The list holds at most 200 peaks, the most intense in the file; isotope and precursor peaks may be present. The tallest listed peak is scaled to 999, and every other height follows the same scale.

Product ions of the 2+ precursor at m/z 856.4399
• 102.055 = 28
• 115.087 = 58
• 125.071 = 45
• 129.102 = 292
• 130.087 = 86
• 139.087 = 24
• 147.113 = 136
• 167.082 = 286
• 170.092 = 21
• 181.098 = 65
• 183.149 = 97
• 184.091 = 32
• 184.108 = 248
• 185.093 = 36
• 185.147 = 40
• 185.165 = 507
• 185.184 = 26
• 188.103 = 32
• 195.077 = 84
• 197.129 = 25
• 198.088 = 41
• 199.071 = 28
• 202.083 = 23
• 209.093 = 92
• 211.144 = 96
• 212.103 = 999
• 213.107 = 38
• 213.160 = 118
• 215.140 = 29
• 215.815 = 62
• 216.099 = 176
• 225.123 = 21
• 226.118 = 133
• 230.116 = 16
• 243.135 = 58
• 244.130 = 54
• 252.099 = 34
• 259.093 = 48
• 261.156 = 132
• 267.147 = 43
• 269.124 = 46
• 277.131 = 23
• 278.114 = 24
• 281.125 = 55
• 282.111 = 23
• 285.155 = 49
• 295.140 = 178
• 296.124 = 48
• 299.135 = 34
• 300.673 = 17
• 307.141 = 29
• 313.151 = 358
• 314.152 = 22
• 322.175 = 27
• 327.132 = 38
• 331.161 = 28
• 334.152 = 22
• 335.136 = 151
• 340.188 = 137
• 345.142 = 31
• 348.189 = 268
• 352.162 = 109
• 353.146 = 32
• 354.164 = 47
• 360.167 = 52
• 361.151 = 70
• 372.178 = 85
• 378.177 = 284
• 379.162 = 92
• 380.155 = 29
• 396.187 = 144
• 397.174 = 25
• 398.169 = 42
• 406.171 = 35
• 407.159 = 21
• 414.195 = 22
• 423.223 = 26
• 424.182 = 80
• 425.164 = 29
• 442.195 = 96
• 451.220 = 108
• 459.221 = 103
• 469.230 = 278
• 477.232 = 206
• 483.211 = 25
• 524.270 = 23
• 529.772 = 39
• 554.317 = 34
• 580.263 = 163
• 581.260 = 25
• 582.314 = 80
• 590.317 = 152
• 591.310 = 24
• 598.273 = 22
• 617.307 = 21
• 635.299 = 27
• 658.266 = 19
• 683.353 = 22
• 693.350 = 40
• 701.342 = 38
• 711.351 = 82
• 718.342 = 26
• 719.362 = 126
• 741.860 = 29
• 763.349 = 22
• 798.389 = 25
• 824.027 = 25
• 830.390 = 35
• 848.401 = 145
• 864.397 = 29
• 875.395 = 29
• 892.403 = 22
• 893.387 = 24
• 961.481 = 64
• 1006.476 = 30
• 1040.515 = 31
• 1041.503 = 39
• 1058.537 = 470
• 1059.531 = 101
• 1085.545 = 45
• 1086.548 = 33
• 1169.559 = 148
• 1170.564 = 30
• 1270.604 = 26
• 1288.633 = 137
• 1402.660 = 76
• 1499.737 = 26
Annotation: 147.113 -> y1, 261.156 -> y2, 348.189 -> y3, 477.232 -> y4, 590.317 -> y5, 719.362 -> y6, 848.401 -> y7, 961.481 -> y8, 1058.537 -> y9, 529.772 -> y9 2+, 1288.633 -> y11, 1402.660 -> y12, 1499.737 -> y13, 213.160 -> b2, 129.102 -> y1-H2O, 130.087 -> y1-NH3, 244.130 -> y2-NH3, 331.161 -> y3-NH3, 459.221 -> y4-H2O, 701.342 -> y6-H2O, 830.390 -> y7-H2O, 1040.515 -> y9-H2O, 1041.503 -> y9-NH3, 1169.559 -> y10-H2O, 1270.604 -> y11-H2O, 741.860 -> y13-NH3 2+, 185.165 -> a2, 295.140 -> internal-PNT-H2O, 313.151 -> internal-PNT, 322.175 -> internal-T[+27.9949]PL-H2O, 327.132 -> internal-NTT[+27.9949]-H2O, 340.188 -> internal-T[+27.9949]PL, 345.142 -> internal-NTT[+27.9949], 354.164 -> internal-LEE-H2O, 372.178 -> internal-LEE, 442.195 -> internal-PNTT[+27.9949], 469.230 -> internal-T[+27.9949]PLE, 582.314 -> internal-PLEEI, 102.055 -> immonium E, 314.152 -> internal-PNT isotope, 1059.531 -> y9 isotope, 1170.564 -> y10-H2O isotope
Likeliest peptide: IVPNTT[+27.9949]PLEEIESNK, probability 60%; else IVPNT[+27.9949]TPLEEIESNK, probability 30%
Precursor neutral mass: 1710.865 Da

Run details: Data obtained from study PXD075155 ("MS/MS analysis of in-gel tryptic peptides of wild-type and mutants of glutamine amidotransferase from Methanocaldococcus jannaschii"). The sample was prepared from Methanocaldococcus jannaschii. The study asks which residues near Asn109 catalyse its conversion to a stable succinimide in Methanocaldococcus jannaschii glutamine amidotransferase (MjGATase). Wild-type and single and double point-mutant proteins were purified, digested in-gel with trypsin and analysed by LC-MS/MS. The goal was to measure the proportions of intact Asn109, succinimide and Asp/isoAsp forms. Digestion protease: trypsin. Instrument for these spectra: Q Exactive HF.